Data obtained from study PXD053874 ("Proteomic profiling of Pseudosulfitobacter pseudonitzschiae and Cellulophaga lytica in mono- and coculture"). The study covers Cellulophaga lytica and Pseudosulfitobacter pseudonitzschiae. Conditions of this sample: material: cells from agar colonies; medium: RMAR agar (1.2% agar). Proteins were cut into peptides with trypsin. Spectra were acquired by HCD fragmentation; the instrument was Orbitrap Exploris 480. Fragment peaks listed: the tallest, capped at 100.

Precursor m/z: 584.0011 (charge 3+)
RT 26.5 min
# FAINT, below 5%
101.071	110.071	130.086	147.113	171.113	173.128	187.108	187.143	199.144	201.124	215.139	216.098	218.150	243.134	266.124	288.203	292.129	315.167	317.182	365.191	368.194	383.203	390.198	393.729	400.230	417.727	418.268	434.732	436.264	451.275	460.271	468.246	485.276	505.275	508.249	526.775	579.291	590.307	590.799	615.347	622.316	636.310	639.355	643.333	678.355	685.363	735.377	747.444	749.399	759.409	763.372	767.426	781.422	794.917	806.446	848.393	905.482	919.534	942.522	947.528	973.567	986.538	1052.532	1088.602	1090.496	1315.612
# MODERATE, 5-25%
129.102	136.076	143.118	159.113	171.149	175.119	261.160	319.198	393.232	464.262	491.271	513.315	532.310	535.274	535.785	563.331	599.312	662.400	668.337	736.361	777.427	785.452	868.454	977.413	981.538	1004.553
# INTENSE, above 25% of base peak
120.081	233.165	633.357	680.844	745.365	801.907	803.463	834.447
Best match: VVQHVVDGLGLTNVTAK
Probability correct: 99%
Theoretical neutral mass: 1748.9785 Da | Precursor mass error: +1.7 ppm | Intensity explained: 35% | Protein: Ribosomal RNA small subunit methyltransferase G (rsmG, F0RB69) | Protein positions: 119-135 | Neutral mass: 1748.981 Da | Residues the ladder does not order: Q3-H4
What each peak is: 101.07 is immonium Q, 110.07 is immonium H, 129.10 is y1-H2O, 130.09 is y1-NH3, 147.11 is y1, 171.15 is a2, 199.14 is b2, 201.12 is y2-NH3, 218.15 is y2, 315.17 is int. TNV, 317.18 is y6++, 319.20 is y3, 365.19 is int. VQH, 393.23 is y8-H2O++, 417.73 is b8++, 418.27 is y4, 436.26 is a4, 464.26 is b4, 532.31 is y5, 563.33 is b5, 615.35 is y6-H2O, 633.36 is y6, 662.40 is b6, 759.41 is b7-H2O, 767.43 is y15-H2O++, 777.43 is b7, 785.45 is y8-H2O, 803.46 is y8, 834.45 is b8, 919.53 is a9, 947.53 is b9, 973.57 is y10, 986.54 is b10-H2O, 1004.55 is b10, 1088.60 is y11